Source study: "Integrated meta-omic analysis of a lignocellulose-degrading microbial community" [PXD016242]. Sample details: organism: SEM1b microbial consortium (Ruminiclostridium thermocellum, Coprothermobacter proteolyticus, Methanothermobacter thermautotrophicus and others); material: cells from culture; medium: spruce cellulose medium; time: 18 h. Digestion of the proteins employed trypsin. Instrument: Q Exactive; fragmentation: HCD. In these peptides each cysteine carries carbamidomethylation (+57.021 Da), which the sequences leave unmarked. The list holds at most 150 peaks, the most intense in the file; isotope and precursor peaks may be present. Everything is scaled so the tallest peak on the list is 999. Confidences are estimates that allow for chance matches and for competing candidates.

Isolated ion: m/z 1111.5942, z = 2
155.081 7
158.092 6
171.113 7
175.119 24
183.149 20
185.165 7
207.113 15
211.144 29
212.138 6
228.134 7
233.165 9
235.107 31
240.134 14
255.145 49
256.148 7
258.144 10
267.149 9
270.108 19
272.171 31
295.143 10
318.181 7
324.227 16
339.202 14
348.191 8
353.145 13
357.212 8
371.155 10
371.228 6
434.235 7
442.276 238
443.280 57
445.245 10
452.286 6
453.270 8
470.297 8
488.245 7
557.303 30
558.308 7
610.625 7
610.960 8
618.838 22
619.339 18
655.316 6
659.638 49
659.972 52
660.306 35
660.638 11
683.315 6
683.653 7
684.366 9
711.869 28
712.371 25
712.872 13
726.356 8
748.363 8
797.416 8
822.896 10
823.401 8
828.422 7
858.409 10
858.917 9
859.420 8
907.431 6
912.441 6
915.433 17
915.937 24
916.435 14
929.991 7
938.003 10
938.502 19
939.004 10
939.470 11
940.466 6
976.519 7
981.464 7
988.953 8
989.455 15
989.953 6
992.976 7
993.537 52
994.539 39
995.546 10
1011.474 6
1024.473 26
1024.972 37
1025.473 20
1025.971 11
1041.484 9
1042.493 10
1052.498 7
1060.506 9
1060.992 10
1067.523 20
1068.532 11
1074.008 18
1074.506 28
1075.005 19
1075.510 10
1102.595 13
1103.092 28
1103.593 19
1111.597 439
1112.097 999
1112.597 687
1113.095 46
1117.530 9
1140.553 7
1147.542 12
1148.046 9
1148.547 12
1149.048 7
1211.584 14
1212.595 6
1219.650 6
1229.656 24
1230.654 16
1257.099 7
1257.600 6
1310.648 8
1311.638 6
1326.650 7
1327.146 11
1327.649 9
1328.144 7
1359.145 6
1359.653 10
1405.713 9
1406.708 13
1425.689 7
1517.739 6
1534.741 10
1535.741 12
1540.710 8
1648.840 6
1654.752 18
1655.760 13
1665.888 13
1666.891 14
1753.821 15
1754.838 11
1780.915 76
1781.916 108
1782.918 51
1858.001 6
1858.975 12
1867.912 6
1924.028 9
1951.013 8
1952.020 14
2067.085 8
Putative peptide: YALPLIQ[Deamidated]GESRPPIEDGLPR 99%
Molecular formula: C100H160N26O31
Theoretical neutral mass: 2221.1743 Da
Mass error: -0.2 ppm
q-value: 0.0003
Source protein: Pyrophosphate--fructose 6-phosphate 1-phosphotransferase (pfp, A3DCA6)
Organism: Acetivibrio thermocellus
Precursor neutral mass: 2221.174 Da
Residues whose order the peaks leave open: Y1-A2, L5-Q7, G8-E9, S10-R11, P12-E15, G17-L18
Matched peaks: 1112.097 [prec++ isotope], 1112.597 [prec++ 2nd isotope], 1111.597 [prec++], 442.276 [y4], 1781.916 [b16 isotope], 1780.915 [b16], 443.280 [y4 isotope], 993.537 [y9], 1782.918 [b16 2nd isotope], 255.145 [y2-NH3], 1113.095 [prec++ 3rd isotope], 994.539 [y9 isotope], 235.107 [b2], 272.171 [y2], 557.303 [y5], 211.144 [int. LP], 1103.092 [prec-H2O++ isotope], 711.869 [y13++], 712.371 [y13++ isotope], 1229.656 [b11], 175.119 [y1], 618.838 [y11++], 183.149 [int. LP-CO], 1103.593 [prec-H2O++ 2nd isotope], 938.502 [y17++ isotope], 619.339 [y11++ isotope], 324.227 [int. LPL], 1230.654 [b11 isotope], 207.113 [a2], 1952.020 [b18 isotope], 1666.891 [b15 isotope], 1406.708 [y13-NH3 isotope], 1102.595 [prec-H2O++], 712.872 [y13++ 2nd isotope], 1665.888 [b15], 1535.741 [y14-NH3 isotope], 939.004 [y17++ 2nd isotope], 1534.741 [y14-NH3], 938.003 [y17++], 445.245 [b4], 995.546 [y9 2nd isotope], 1405.713 [y13-NH3], 453.270 [int. PLIQ[Deamidated]], 1951.013 [b18], 348.191 [b3], 171.113 [int. GL], 256.148 [y2-NH3 isotope], 558.308 [y5 isotope], 158.092 [y1-NH3], 1219.650 [y11-NH3]